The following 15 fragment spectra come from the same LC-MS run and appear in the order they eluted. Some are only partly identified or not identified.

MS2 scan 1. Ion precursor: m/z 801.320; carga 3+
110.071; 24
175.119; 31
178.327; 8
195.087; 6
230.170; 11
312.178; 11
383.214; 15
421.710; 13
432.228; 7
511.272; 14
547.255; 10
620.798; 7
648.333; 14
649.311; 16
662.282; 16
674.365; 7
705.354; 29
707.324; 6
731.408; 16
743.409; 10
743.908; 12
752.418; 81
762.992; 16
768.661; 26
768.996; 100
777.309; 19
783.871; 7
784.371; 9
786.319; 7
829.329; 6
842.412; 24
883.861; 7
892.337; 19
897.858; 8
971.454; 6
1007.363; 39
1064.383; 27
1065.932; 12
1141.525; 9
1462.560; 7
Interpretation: (tmt)-SDDDDDDGVS(ph)TEHGHQAHR (confidence 65%); (tmt)-SDDDDDDGVST(ph)EHGHQAHR (confidence 35%)
Peak identities for the first candidate:
imm H 110.071
y(1) 175.119
HG internal 195.087
whole tag 230.170
y(2) 312.178
y(3) 383.214
y(7)^2 421.710
b(2) 432.228
y(4) 511.272
b(3) 547.255
y(11)-H3PO4^2 620.798
y(5) 648.333
y(12)-H3PO4^2 649.311
b(4) 662.282
y(6) 705.354
precursor-H3PO4^3 768.661
b(5) 777.309
y(7) 842.412
b(6) 892.337
y(8) 971.454
b(7) 1007.363
b(8) 1064.383
y(10)-H3PO4 1141.525
b(12)-H3PO4 1462.560

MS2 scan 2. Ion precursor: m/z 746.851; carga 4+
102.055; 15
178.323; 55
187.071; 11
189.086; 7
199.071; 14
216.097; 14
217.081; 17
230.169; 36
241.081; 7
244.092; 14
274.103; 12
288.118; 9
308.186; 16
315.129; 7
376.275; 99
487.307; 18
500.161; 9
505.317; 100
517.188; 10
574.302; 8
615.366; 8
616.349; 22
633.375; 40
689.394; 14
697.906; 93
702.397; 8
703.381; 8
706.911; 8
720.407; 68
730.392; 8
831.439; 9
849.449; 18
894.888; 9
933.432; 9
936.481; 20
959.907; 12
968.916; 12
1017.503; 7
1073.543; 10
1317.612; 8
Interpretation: SGENEAQK(tmt)EDSEDTGELSESQEK(tmt) (confidence 90%)
Peak identities:
imm E 102.055
GE internal 187.071
SE-CO internal 189.086
SE-H2O internal 199.071
SQ internal 216.097
SE internal 217.081
whole tag 230.169
EN internal 244.092
b(3) 274.103
TGE internal 288.118
y(3)-H2O^2 308.186
NEA internal 315.129
y(1) 376.275
y(2)-H2O 487.307
b(5)-NH3 500.161
y(2) 505.317
b(5) 517.188
y(3)-H2O 615.366
y(3)-NH3 616.349
y(3) 633.375
y(4)-H2O 702.397
y(4)-NH3 703.381
y(4) 720.407
QK(tmt)ED internal 730.392
y(5)-H2O 831.439
y(5) 849.449
b(15)-H2O^2 894.888
y(6) 936.481
b(16)-NH3^2 959.907
b(8) 1073.543
b(10) 1317.612

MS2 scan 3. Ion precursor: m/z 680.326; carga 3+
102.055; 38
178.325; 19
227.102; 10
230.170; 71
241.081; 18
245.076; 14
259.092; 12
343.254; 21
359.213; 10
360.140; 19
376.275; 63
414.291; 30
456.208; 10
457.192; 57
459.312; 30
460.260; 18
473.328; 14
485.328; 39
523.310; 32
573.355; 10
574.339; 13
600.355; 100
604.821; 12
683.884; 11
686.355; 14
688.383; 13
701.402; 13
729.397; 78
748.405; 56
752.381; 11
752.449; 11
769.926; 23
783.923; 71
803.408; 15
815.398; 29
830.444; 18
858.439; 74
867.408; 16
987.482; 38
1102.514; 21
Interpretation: (tmt)-LAADEEENADNN(deam)M(ox)K(tmt) (confidence 50%); (tmt)-LAADEEENADN(deam)NM(ox)K(tmt) (confidence 45%)
Peak identities for the first candidate:
imm E 102.055
whole tag 230.170
EE-H2O internal 241.081
DE internal 245.076
EE internal 259.092
b(1) 343.254
y(1) 376.275
b(2) 414.291
y(2)-CH4SO 459.312
b(3) 485.328
y(2) 523.310
y(3)-CH4SO 574.339
b(4) 600.355
y(4)-CH4SO 688.383
a(5) 701.402
b(5) 729.397
y(4) 752.381
y(5)-CH4SO 803.408
a(6) 830.444
b(6) 858.439
y(5) 867.408
b(7) 987.482

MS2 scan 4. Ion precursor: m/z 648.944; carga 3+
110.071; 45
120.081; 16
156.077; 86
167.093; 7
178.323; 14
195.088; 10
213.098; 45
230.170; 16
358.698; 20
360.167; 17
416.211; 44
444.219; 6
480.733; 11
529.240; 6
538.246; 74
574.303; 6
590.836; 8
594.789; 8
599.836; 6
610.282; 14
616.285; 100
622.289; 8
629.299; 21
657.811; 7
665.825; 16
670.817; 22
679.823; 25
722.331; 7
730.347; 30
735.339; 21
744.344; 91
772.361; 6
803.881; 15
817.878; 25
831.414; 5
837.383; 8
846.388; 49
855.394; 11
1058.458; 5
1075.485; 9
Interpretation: (tmt)-ASRGDDEDIS(ph)TEFGH (confidence 85%); (tmt)-ASRGDDEDIST(ph)EFGH (confidence 15%)
Peak identities for the first candidate:
imm H 110.071
imm F 120.081
y(1) 156.077
y(2)-H2O 195.088
y(2) 213.098
whole tag 230.170
b(5)^2 358.698
y(3) 360.167
b(6)^2 416.211
b(7)^2 480.733
b(8)-H2O^2 529.240
b(8)^2 538.246
b(9)^2 594.789
precursor-H3PO4^3 616.285
b(10)-H3PO4^2 629.299
b(11)-H3PO4^2 679.823
b(12)-H3PO4^2 744.344
y(7)-H3PO4 772.361
b(13)-H3PO4^2 817.878
b(6) 831.414
b(14)-H3PO4^2 846.388
b(8)-NH3 1058.458
b(8) 1075.485

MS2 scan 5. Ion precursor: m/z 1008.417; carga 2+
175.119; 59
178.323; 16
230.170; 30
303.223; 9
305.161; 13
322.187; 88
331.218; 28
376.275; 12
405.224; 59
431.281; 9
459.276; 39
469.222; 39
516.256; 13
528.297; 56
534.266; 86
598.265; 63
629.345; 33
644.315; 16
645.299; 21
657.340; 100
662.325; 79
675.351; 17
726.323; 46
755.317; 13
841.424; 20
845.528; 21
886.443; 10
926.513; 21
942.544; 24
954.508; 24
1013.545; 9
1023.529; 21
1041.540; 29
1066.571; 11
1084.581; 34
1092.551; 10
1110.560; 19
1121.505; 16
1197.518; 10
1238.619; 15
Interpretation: (tmt)-TQS(ph)EPSLSC(mmts)QEM(ox)FR isolated at M+2 (confidence 55%); (tmt)-TQSEPS(ph)LSC(mmts)QEM(ox)FR isolated at M+2 (confidence 35%); (tmt)-TQSEPSLS(ph)C(mmts)QEM(ox)FR isolated at M+2 (confidence 5%)
Peak identities for the first candidate:
y(1) 175.119
whole tag 230.170
a(1) 303.223
y(2)-NH3 305.161
y(2) 322.187
b(1) 331.218
y(3)-CH4SO 405.224
a(2) 431.281
b(2) 459.276
y(3) 469.222
b(3)-H3PO4 528.297
y(4)-CH4SO 534.266
y(4) 598.265
b(4)-H3PO4 657.340
y(5)-CH4SO 662.325
y(5) 726.323
b(4) 755.317
b(6)-H3PO4 841.424
b(7)-H3PO4 954.508
b(8)-H3PO4 1041.540
b(8)-H2O 1121.505

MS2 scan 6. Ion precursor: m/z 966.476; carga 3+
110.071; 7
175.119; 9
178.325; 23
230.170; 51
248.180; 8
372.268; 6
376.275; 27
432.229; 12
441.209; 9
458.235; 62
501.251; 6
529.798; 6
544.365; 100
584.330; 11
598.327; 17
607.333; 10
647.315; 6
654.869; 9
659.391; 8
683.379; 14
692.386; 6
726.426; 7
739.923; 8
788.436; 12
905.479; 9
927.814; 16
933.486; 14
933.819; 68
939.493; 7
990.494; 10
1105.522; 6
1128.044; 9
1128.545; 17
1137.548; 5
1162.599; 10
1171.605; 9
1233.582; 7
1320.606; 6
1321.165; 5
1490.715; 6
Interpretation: (tmt)-S(ph)N(deam)SK(tmt)AEHLGLSGADSDEDPAK(tmt) isolated at M+1 (confidence 90%)
Peak identities:
imm H 110.071
whole tag 230.170
y(1) 376.275
b(3)-H3PO4 501.251
b(6)-H3PO4^2 529.798
y(3) 544.365
b(7)-H3PO4^2 598.327
b(7)^2 647.315
b(8)-H3PO4^2 654.869
y(4) 659.391
b(9)-H3PO4^2 683.379
b(10)-H3PO4^2 739.923
y(5) 788.436
precursor-H3PO4^3 933.486
precursor-H3PO4^3 13C 933.819
y(7) 990.494
y(8) 1105.522
b(18)-H3PO4^2 1128.044
b(18)-H3PO4^2 13C 1128.545
y(10) 1233.582
y(11) 1320.606
y(13) 1490.715

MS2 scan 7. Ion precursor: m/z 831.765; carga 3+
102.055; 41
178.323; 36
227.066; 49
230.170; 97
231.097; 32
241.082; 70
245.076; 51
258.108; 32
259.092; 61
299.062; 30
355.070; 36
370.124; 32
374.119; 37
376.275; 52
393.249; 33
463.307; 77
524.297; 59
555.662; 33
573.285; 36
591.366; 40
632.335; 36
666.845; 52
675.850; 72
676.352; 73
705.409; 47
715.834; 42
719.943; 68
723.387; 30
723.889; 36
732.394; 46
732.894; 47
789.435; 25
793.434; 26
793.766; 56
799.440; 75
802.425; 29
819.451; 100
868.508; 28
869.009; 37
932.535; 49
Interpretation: (tmt)-K(tmt)ES(ph)FDSQ(deam)SLINNQSK(tmt) (confidence 90%)
Peak identities:
imm E 102.055
whole tag 230.170
y(1) 376.275
b(3)-H3PO4^2 393.249
y(2) 463.307
b(5)-H3PO4^2 524.297
b(5)^2 573.285
y(3) 591.366
b(7)-H3PO4^2 632.335
b(8)-H3PO4^2 675.850
b(8)-H3PO4^2 13C 676.352
y(4) 705.409
b(8)-H2O^2 715.834
y(5)-NH3 802.425
y(5) 819.451
y(6) 932.535

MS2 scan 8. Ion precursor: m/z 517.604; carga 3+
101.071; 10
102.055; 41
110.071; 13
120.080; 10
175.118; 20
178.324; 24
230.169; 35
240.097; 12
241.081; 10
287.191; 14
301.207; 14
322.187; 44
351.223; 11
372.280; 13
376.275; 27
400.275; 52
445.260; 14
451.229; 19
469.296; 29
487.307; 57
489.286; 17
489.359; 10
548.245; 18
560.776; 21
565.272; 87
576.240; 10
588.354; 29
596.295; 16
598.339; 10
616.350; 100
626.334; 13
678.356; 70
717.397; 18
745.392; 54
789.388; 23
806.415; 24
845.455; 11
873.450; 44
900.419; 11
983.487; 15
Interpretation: (tmt)-GLSQ(deam)EQLNEFR (confidence 99%)
Peak identities:
imm Q 101.071
imm E 102.055
imm F 120.080
y(1) 175.118
whole tag 230.169
b(1) 287.191
y(2) 322.187
a(2) 372.280
b(2) 400.275
y(3) 451.229
b(3)-H2O 469.296
b(3) 487.307
y(4)-NH3 548.245
y(4) 565.272
a(4) 588.354
b(4)-H2O 598.339
b(4) 616.350
y(5) 678.356
a(5) 717.397
b(5) 745.392
y(6)-NH3 789.388
y(6) 806.415
a(6) 845.455
b(6) 873.450

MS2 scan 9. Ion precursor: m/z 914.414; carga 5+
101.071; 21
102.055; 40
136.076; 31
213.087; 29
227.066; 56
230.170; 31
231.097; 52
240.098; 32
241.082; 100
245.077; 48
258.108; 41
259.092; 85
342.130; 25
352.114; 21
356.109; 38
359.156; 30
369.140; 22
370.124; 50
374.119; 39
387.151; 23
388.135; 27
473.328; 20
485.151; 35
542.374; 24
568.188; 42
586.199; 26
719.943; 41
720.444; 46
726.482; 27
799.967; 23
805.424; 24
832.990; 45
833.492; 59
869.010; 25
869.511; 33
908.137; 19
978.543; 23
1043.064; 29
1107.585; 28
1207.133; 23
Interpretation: (tmt)-M(ox)S(ph)DEETEQVEEEAQEEEVQEEAPEPEEK(tmt)PRPK(tmt) (confidence 50%); (tmt)-M(ox)SDEET(ph)EQVEEEAQEEEVQEEAPEPEEK(tmt)PRPK(tmt) (confidence 10%)
Peak identities for the first candidate:
imm Q 101.071
imm E 102.055
whole tag 230.170
y(2) 473.328
y(5)^2 542.374
y(8)^2 719.943
y(8)^2 13C 720.444
y(4) 726.482
y(10)^2 832.990
y(10)^2 13C 833.492

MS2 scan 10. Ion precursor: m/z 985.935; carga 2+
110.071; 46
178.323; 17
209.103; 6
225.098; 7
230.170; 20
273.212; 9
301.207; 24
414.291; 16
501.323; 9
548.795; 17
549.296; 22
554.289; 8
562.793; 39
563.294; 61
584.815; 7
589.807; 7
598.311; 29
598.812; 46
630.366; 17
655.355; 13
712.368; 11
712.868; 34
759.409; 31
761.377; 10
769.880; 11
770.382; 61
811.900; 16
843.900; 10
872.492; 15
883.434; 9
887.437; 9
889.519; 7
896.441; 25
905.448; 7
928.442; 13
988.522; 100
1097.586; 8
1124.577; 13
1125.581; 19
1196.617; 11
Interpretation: (tmt)-AISEELDHALNDM(ox)T(ph)S (confidence 95%)
Peak identities:
imm H 110.071
whole tag 230.170
a(1) 273.212
b(1) 301.207
b(2) 414.291
b(3) 501.323
b(8)^2 562.793
b(9)^2 598.311
b(4) 630.366
b(5) 759.409
b(6) 872.492
b(8) 1124.577

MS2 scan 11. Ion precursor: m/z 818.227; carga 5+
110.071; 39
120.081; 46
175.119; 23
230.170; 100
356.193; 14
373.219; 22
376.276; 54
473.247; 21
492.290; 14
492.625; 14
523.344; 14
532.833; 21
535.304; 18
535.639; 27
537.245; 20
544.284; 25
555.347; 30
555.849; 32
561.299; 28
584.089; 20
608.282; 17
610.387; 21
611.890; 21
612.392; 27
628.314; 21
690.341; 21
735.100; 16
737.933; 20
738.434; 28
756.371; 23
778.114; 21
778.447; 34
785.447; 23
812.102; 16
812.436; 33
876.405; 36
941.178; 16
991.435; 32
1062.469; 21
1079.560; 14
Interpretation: (tmt)-LLRPSLAELHDELEK(tmt)EPFEDGFAN(deam)GEESTPTR isolated at M+1 (confidence 90%)
Peak identities:
imm H 110.071
imm F 120.081
y(1) 175.119
whole tag 230.170
y(3)-NH3 356.193
y(3) 373.219
b(11)^3 492.290
b(11)^3 13C 492.625
b(12)^3 535.304
b(12)^3 13C 535.639
b(8)^2 555.347
b(8)^2 13C 555.849
y(5) 561.299
b(9)^2 611.890
b(9)^2 13C 612.392
y(6) 690.341
b(15)^3 735.100
b(11)^2 737.933
b(11)^2 13C 738.434
b(16)^3 778.114
b(16)^3 13C 778.447
y(8) 876.405
y(9) 991.435
y(10) 1062.469

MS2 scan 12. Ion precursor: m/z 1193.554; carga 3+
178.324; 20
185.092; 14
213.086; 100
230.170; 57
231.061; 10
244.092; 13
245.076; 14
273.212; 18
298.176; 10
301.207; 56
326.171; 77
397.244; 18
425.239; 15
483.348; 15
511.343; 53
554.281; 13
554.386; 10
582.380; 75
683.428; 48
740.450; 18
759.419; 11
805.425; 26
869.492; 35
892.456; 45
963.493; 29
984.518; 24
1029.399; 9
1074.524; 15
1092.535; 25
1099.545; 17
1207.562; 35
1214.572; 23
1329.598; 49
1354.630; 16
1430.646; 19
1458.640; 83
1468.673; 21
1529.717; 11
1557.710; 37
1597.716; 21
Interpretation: (tmt)-APLATGEDDDDEVPDLVENFDEASK(tmt)NEAN(deam) (confidence 90%); (tmt)-APLATGEDDDDEVPDLVENFDEASK(tmt)N(deam)EAN (confidence 5%)
Peak identities for the first candidate:
PD-CO internal 185.092
PD internal 213.086
whole tag 230.170
DD internal 231.061
EN internal 244.092
ED internal 245.076
a(1) 273.212
b(1) 301.207
EVP internal 326.171
VPDL internal 425.239
a(3) 483.348
b(3) 511.343
PDLVE internal 554.281
a(4) 554.386
b(4) 582.380
b(5) 683.428
b(6) 740.450
y(5) 805.425
b(7) 869.492
y(6) 892.456
y(7) 963.493
b(8) 984.518
y(8)-H2O 1074.524
y(8) 1092.535
b(9) 1099.545
y(9) 1207.562
b(10) 1214.572
b(11) 1329.598
y(10) 1354.630
a(12) 1430.646
b(12) 1458.640
y(11) 1468.673
a(13) 1529.717
b(13) 1557.710
y(12) 1597.716

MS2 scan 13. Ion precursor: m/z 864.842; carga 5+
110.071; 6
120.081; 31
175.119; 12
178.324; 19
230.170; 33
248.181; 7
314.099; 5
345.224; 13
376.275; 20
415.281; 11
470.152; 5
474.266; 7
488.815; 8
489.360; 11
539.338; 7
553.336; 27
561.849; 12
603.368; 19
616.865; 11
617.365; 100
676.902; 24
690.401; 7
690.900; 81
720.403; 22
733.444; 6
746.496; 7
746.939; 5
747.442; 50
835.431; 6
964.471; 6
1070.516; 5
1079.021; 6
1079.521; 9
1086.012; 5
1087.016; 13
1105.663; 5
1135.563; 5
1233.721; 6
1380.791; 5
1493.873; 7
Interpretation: unassigned

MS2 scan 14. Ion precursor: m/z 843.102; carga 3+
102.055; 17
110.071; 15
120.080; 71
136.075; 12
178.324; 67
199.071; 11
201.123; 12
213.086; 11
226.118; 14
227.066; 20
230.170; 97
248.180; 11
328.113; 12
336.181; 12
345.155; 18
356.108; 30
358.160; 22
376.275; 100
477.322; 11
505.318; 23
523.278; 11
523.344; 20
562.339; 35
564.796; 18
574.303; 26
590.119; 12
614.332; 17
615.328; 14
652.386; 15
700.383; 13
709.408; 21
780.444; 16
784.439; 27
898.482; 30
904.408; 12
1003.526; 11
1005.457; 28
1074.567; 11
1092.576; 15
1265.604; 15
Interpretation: (tmt)-EASGPINFT(ph)VFLTMFGEK(tmt) isolated at M+1 (confidence 85%)
Peak identities:
imm E 102.055
imm F 120.080
whole tag 230.170
y(1) 376.275
y(2) 505.318
y(3) 562.339
b(4) 574.303
y(4) 709.408
b(6) 784.439
b(7) 898.482

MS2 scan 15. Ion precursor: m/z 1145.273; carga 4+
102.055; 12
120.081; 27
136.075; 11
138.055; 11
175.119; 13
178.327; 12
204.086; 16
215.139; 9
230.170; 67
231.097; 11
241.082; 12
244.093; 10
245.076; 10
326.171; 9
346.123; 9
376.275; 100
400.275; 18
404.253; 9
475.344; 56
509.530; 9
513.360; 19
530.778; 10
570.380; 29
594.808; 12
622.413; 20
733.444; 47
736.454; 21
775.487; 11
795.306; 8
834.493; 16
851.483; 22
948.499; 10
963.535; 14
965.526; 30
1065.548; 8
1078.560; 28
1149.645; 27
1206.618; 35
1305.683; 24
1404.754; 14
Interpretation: (tmt)-GILGYTEDQVVSC(mmts)DFNSNSHS(ph)STFDAGAGIALNDNFVK(tmt) isolated at M+1 (confidence 15%); (tmt)-GILGYTEDQVVSC(mmts)DFNSNSHSS(ph)TFDAGAGIALNDNFVK(tmt) isolated at M+1 (confidence 15%); (tmt)-GILGYTEDQVVSC(mmts)DFNSNS(ph)HSSTFDAGAGIALNDNFVK(tmt) isolated at M+1 (confidence 15%); (tmt)-GILGYTEDQVVSC(mmts)DFNS(ph)NSHSSTFDAGAGIALNDNFVK(tmt) isolated at M+1 (confidence 10%)
Peak identities for the first candidate:
imm E 102.055
imm F 120.081
imm Y 136.075
whole tag 230.170
TE internal 231.097
DQ internal 244.093
ED internal 245.076
TED internal 346.123
y(1) 376.275
b(2) 400.275
y(2) 475.344
b(3) 513.360
b(4) 570.380
y(3) 622.413
b(5) 733.444
y(4) 736.454
b(6) 834.493
y(5) 851.483
y(6)-NH3 948.499
b(7) 963.535
y(6) 965.526
b(8) 1078.560
y(8) 1149.645
b(9) 1206.618
b(10) 1305.683
b(11) 1404.754

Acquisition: The sample was obtained from Mus musculus. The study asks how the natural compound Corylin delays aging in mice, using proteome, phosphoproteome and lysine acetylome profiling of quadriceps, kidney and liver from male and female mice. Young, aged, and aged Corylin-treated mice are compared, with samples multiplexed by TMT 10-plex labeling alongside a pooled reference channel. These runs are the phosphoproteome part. Sample details: strain: C57BL/6J; material: quadriceps muscle; extract: TiO2 phosphopeptide enrichment (acetyl-lysine flow-through); sex: female; mixed groups: young, aged, aged + Corylin, pooled reference. Protein digestion was performed with trypsin. Tandem mass spectra were obtained on Orbitrap Fusion Lumos.